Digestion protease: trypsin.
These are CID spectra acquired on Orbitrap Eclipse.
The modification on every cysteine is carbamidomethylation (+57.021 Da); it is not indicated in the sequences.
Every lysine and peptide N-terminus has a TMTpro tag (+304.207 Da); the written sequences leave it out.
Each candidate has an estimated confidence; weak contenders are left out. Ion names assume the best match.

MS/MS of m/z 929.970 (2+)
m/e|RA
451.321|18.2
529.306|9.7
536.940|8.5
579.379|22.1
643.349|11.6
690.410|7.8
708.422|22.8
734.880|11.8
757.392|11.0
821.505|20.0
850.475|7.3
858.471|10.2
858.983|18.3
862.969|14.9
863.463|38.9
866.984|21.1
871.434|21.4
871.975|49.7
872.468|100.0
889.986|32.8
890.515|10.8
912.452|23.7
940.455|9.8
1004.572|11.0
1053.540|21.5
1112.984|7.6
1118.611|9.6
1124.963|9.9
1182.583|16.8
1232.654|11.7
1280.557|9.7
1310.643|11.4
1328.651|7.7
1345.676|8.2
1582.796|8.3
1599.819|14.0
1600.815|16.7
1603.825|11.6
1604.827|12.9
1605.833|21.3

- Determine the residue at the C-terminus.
  Lysine, K.

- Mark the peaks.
  y1 at 451.321, y2 at 579.379, y3 at 708.422, y4 at 821.505, b2 at 529.306, b3 at 643.349, b4 at 757.392, b5 at 871.434, b8 at 1280.557, y3-H2O at 690.410, y6-H3PO4 at 1004.572, y7-H3PO4 at 1118.611, y8-H3PO4 at 1232.654, b6-H3PO4 at 940.455, b7-H3PO4 at 1053.540, b8-H3PO4 at 1182.583, b9-H3PO4 at 1310.643

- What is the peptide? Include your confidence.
  1. SHNNNS[Phospho]IEQK - 99%